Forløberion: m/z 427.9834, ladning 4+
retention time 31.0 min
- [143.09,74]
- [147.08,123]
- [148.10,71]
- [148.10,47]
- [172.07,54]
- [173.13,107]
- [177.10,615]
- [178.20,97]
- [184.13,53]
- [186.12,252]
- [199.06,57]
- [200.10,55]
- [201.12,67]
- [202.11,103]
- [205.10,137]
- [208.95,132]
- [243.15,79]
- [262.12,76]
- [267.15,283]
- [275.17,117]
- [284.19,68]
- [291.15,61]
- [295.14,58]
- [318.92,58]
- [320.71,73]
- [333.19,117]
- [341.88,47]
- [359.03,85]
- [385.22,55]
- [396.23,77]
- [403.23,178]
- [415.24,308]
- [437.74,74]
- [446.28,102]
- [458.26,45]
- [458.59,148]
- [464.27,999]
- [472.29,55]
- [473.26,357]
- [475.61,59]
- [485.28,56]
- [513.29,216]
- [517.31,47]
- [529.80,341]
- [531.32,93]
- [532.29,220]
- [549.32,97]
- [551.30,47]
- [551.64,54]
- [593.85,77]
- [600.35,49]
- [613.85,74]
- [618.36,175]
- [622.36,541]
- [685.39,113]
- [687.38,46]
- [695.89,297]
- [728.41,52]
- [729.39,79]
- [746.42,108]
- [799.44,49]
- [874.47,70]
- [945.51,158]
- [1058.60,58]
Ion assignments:
m/z 147.08: y2
m/z 275.17: y3
m/z 403.23: y5
m/z 531.32: y6
m/z 618.36: y7
m/z 746.42: y8
m/z 874.47: y9
m/z 437.74: y9++
m/z 945.51: y10
m/z 473.26: y10++
m/z 1058.60: y11
m/z 529.80: y11++
m/z 593.85: y12++
m/z 396.23: y12+++
m/z 622.36: y13++
m/z 415.24: y13+++
m/z 695.89: y14++
m/z 464.27: y14+++
m/z 513.29: y15+++
m/z 385.22: y15++++
m/z 532.29: y16+++
m/z 551.30: y17+++
m/z 172.07: b3
m/z 600.35: y7-H2O
m/z 728.41: y8-H2O
m/z 729.39: y8-NH3
m/z 613.85: y13-NH3++
m/z 687.38: y14-NH3++
m/z 177.10: internal-GF-CO
m/z 186.12: internal-GK
m/z 200.10: internal-AQ
m/z 205.10: internal-GF
m/z 262.12: internal-GGF
m/z 267.15: internal-FF-CO
m/z 295.14: internal-FF
m/z 333.19: internal-FGK
m/z 446.28: internal-FGKI
m/z 551.64: y17+++ M+1
Top hit: GGGFFGKIAQQSKGAKGA
Confidence: 99%
PTMs: none
Intensity explained: 78%
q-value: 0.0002
Protein: Uncharacterized protein (LOC112281944, A9RJU4)
Species: Physcomitrium patens
Neutral mass: 1707.904 Da
Order not fixed by the main ion series: G14-A15, G17-A18

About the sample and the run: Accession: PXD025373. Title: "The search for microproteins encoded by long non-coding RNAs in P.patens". This one is from Physcomitrium patens. Sample conditions: material: gametophore; extract: endogenous peptides. Note that the peptides were measured with no protease digestion. Instrument: Q Exactive HF; fragmentation: HCD.